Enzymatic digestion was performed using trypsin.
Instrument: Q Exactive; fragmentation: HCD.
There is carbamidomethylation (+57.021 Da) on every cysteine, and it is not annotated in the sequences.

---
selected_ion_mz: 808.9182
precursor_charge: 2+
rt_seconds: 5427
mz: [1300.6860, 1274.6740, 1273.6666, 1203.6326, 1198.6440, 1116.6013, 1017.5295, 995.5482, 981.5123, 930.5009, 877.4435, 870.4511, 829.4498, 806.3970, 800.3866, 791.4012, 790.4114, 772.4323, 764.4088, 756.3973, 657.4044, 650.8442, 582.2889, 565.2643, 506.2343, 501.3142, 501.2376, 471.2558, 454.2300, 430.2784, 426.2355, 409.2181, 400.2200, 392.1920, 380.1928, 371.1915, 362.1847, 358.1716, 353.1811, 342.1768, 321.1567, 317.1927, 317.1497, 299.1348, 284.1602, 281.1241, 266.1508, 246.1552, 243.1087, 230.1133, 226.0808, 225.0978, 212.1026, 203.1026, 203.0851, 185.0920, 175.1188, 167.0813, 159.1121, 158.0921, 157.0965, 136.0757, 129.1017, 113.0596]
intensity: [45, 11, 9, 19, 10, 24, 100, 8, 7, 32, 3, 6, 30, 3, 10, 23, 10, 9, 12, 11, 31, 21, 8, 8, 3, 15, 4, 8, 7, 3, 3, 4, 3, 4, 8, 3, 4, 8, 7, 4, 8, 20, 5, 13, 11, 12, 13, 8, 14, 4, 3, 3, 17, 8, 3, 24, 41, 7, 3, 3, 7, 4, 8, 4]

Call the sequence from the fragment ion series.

For the precursor at m/z 808.9182 in charge state 2+, the neutral mass is 1615.822 Da.

With water plus a proton (19.018) as the starting point, the y ladder from the C-terminus reads:
y1 175.1188: +156.1010 = R
y2 246.1552: +71.0364 = A
y3 317.1927: +71.0375 = A
y4 430.2784: +113.0857 = L/I
y5 501.3142: +71.0358 = A
y? 657.4044: +156.0902 = possibly R, or G + V (order not shown)
y? 772.4323: +115.0279 = D
y? 829.4498: +57.0175 = G
y? 930.5009: +101.0511 = T
y? 1017.5295: +87.0286 = S
y? 1116.6013: +99.0718 = V
y? 1203.6326: +87.0313 = S
y? 1300.6860: +97.0534 = P
Beyond the last y ion, up to the whole peptide (MH+): 316.14 = possibly C(+57.02) + R (order not shown)

b ladder, starting at 1.007 for a proton, read from the N-terminus:
b2 203.1026: +202.0953 = possibly A + M, or T + T (order not shown)
b3 317.1497: +114.0471 = N

That gives [gap 202.0953]NPSVSTGD[gap 156.0902]ALAAR; these steps do not settle the rest. Each L may be isoleucine.

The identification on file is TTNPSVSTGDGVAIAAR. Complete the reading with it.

TT accounts for the 202.0953 gap (calc. 202.095).
GV accounts for the 156.0902 gap (calc. 156.090).
Its calculated mass is 1615.817 Da, and the precursor gives 1615.822.

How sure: very high, 99%
Fragment annotation:
175.12 y1
246.16 y2
317.19 y3
430.28 y4
501.31 y5
657.40 y7
772.43 y8
829.45 y9
930.50 y10
1017.53 y11
1116.60 y12
1203.63 y13
1300.69 y14
650.84 y14++
203.10 b2
317.15 b3
158.09 y1-NH3
185.09 b2-H2O
299.13 b3-H2O
582.29 b6-H2O
129.10 int(GV-CO)
157.10 int(GV)
212.10 int(NP)
266.15 int(PSV-H2O)
284.16 int(PSV)
371.19 int(PSVS)